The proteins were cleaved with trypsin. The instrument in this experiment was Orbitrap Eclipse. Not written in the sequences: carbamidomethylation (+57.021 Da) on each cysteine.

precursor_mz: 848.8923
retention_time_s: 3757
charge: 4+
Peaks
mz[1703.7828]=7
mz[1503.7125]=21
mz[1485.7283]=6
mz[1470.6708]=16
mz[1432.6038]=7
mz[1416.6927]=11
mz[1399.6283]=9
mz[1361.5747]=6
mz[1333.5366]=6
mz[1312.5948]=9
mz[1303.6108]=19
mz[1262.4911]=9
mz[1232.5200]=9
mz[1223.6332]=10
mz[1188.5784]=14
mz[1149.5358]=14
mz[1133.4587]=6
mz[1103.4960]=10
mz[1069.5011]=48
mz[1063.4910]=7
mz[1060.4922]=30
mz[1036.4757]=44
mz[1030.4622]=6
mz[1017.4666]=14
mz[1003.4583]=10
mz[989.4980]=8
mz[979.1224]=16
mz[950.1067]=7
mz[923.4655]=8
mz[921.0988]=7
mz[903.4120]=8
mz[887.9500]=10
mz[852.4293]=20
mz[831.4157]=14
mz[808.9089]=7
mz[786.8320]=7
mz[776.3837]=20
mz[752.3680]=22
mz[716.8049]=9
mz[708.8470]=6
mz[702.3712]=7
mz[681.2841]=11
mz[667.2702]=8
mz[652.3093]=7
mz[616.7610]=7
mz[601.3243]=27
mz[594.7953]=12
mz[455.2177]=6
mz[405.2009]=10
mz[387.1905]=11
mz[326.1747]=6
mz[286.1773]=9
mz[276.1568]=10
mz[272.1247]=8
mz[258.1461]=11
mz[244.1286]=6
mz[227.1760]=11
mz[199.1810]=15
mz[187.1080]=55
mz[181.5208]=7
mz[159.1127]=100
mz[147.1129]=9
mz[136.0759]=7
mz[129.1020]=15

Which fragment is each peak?
* 147.11 = y1
* 276.16 = y2
* 405.20 = y3
* 601.32 = y5
* 702.37 = y6
* 831.42 = y7
* 1003.46 = y9
* 1060.49 = y10
* 1188.58 = y11
* 594.80 = y11++
* 1303.61 = y12
* 652.31 = y12++
* 1416.69 = y13
* 708.85 = y13++
* 1503.71 = y14
* 752.37 = y14++
* 808.91 = y15++
* 852.43 = y16++
* 887.95 = y17++
* 923.47 = y18++
* 921.10 = y26+++
* 950.11 = y27+++
* 979.12 = y28+++
* 1017.47 = y29+++
* 1036.48 = y30+++
* 1069.50 = y31+++
* 187.11 = b2
* 286.18 = b3
* 129.10 = y1-H2O
* 258.15 = y2-H2O
* 387.19 = y3-H2O
* 244.13 = y4-NH3++
* 1485.73 = y14-H2O
* 159.11 = a2
* 272.12 = internal VGD
* 326.17 = internal PVE
* 455.22 = internal PVEE

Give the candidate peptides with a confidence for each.
SVVGDSSGDREAEEEAASISLDKGGDETPVEEK
Confidence in the match: 0.99

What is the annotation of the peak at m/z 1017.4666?
m/z: 1017.4666 | Ion: y29+++ | Description: the last 29 residues (DSSGDREAEEEAASISLDKGGDETPVEEK), charge 3+

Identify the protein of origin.
Sin3-associated polypeptide SAP18 (SAP18, S8F3I3), residues 644 to 676.